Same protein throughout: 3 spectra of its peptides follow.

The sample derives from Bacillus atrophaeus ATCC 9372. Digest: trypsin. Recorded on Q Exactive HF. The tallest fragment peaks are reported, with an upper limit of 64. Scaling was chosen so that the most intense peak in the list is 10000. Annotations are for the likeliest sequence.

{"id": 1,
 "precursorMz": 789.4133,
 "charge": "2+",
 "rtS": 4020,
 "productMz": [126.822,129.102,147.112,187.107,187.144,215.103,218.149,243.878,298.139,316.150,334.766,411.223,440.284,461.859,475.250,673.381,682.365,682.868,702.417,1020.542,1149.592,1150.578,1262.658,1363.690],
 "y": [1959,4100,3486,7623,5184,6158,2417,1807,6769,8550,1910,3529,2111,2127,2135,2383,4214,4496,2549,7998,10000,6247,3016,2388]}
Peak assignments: 147.112: y1 +K; 218.149: y2 +A; 475.250: y4 +QE; 702.417: y6 +KV; 1020.542: y9 +GNF; 1149.592: y10 +E; 1262.658: y11 +I; 682.365: y12 2+ +T; 215.103: b2 +DV; 316.150: b3 +T; 129.102: y1-H2O; 298.139: b3-H2O; 411.223: b4-H2O; 187.107: a2; 682.868: y12 2+ isotope
Best match: DVTIEGNFKVQEAK - 99%

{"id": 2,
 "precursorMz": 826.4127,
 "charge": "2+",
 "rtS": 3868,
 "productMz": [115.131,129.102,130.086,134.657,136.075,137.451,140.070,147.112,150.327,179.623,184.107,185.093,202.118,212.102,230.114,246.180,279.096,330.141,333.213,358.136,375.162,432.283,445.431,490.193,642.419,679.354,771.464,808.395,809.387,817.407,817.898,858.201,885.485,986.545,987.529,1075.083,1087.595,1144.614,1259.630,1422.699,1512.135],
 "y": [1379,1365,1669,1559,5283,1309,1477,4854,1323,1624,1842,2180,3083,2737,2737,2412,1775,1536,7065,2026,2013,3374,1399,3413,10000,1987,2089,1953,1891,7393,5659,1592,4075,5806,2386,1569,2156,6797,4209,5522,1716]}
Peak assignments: 147.112: y1 +K; 246.180: y2 +V; 333.213: y3 +S; 432.283: y4 +V; 642.419: y6 +PI; 771.464: y7 +E; 986.545: y9 +TN; 1087.595: y10 +T; 1144.614: y11 +G; 1259.630: y12 +D; 1422.699: y13 +Y; 230.114: b2 +QT; 129.102: y1-H2O; 130.086: y1-NH3; 212.102: b2-H2O; 375.162: b3-H2O; 490.193: b4-H2O; 202.118: a2; 817.407: p-H2O 2+; 817.898: p-NH3 2+; 279.096: internal YD; 136.075: Y immonium
Best match: QTYDGTTNEPIVSVK - 99%

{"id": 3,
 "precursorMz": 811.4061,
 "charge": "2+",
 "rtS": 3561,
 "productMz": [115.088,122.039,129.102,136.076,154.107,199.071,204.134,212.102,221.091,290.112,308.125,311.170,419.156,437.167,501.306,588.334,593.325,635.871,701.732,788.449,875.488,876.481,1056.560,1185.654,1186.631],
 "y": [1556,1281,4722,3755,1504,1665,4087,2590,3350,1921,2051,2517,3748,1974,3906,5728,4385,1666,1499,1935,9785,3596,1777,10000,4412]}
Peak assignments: 204.134: y2 +GK; 501.306: y5 +PTV; 588.334: y6 +S; 788.449: y8 +TV; 875.488: y9 +S; 1185.654: y12 +PNV; 593.325: y12 2+; 221.091: b2 +YG; 308.125: b3 +S; 437.167: b4 +E; 129.102: y1-H2O; 290.112: b3-H2O; 419.156: b4-H2O; 212.102: internal PN; 311.170: internal PNV; 136.076: Y immonium
Best match: YGSEPNVSTVSPTVGK - 99%

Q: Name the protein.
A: Multifunctional fusion protein (secD, A0ABN3ZG29).

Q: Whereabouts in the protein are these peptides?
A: QTYDGTTNEPIVSVK (136-150), DVTIEGNFKVQEAK (210-223), YGSEPNVSTVSPTVGK (549-564).

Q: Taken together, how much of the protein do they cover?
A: The peptides include 45 of the 739 residues of the protein (6%).